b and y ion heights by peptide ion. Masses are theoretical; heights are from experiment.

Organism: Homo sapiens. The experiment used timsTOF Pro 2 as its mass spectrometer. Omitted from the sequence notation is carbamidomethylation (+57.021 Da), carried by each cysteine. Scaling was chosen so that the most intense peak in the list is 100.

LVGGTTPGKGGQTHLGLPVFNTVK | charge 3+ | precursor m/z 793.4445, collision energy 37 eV
> 428.250=42 = b5
> 461.272=37 = y4
> 529.298=57 = b6
> 612.859=61 = y11(2+)
> 646.341=56 = b14(2+)
> 702.883=25 = b15(2+)
> 731.394=21 = b16(2+)
> 784.433=10 = y15(2+)
> 787.936=100 = b17(2+)
> 804.461=21 = y7
> 811.467=27 = b9
> 836.462=20 = b18(2+)
> 876.991=9 = y17(2+)
> 885.997=46 = b19(2+)
> 917.545=10 = y8
> 925.510=32 = b11
> 925.518=84 = y18(2+)
> 974.567=23 = y9
> 976.042=34 = y19(2+)
> 1026.565=24 = y20(2+)
> 1053.569=53 = b12
> 1055.076=20 = y21(2+)
> 1083.587=55 = y22(2+)
> 1087.651=36 = y10
> 1154.616=14 = b13
> 1224.710=9 = y11
> 1567.859=9 = y15

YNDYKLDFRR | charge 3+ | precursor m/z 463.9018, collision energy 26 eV
> 239.648=50 = y3(2+)
> 353.703=62 = y5(2+)
> 393.140=20 = b3
> 417.751=57 = y6(2+)
> 478.288=80 = y3
> 499.283=96 = y7(2+)
> 556.796=100 = y8(2+)
> 593.315=25 = y4
> 613.817=61 = y9(2+)
> 706.399=21 = y5
> 797.383=8 = b6

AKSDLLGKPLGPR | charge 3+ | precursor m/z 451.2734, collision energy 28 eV
> 200.139=19 = b2
> 272.172=18 = y2
> 329.193=46 = y3
> 402.198=9 = b4
> 442.277=65 = y4
> 475.811=26 = y9(2+)
> 512.313=9 = b10(2+)
> 515.282=8 = b5
> 539.330=100 = y5
> 576.840=50 = y11(2+)
> 628.366=18 = b6
> 667.425=18 = y6
> 685.388=10 = b7
> 724.446=40 = y7
> 837.531=22 = y8
> 1065.641=44 = y10